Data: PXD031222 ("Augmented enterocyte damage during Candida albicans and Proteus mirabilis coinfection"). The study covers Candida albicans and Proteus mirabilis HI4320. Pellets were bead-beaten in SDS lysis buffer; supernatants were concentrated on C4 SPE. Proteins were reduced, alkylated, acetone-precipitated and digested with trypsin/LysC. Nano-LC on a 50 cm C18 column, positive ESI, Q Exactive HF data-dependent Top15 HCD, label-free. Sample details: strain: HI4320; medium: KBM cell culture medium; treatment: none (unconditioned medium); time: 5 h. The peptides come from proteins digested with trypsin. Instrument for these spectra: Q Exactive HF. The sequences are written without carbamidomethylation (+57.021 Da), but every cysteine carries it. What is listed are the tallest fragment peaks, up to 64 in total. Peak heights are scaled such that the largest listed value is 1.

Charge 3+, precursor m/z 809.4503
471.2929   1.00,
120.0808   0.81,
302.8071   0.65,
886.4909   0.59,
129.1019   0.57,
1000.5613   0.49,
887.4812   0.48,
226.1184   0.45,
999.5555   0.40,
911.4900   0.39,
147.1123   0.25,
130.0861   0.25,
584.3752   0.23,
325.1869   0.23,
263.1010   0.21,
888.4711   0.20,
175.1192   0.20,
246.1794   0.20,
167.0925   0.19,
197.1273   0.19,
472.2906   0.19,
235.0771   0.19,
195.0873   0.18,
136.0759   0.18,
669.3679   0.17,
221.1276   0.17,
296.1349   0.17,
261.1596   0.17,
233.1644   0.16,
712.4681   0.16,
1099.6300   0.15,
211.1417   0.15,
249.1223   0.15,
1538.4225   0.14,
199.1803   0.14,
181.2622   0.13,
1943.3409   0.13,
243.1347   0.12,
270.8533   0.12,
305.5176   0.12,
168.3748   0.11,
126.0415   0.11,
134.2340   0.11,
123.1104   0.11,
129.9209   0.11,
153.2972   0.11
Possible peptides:
1) IIGHTFIEIFDEEAVKLPQVK, probability 90%
Elemental formula: C114H180N26O32
Calculated mass: 2425.3257 Da
Precursor error: +1.4 ppm
Explained intensity: 39%
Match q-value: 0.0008
Source protein: GMP synthase [glutamine-hydrolyzing] (guaA, B4EY59)
Species: Proteus mirabilis
Neutral mass: 2425.329 Da
Stretches of unproven order: I1-F6, I7-E8, I9-V15, P18-Q19
Matched peaks: 471.29 y4, 120.08 Imm-F, 129.10 y1-H2O, 911.49 b8, 147.11 y1, 130.09 y1-NH3, 584.38 y5, 325.19 int(PQV), 246.18 y2, 669.37 b6, 296.13 int(GHT), 712.47 y6, 199.18 a2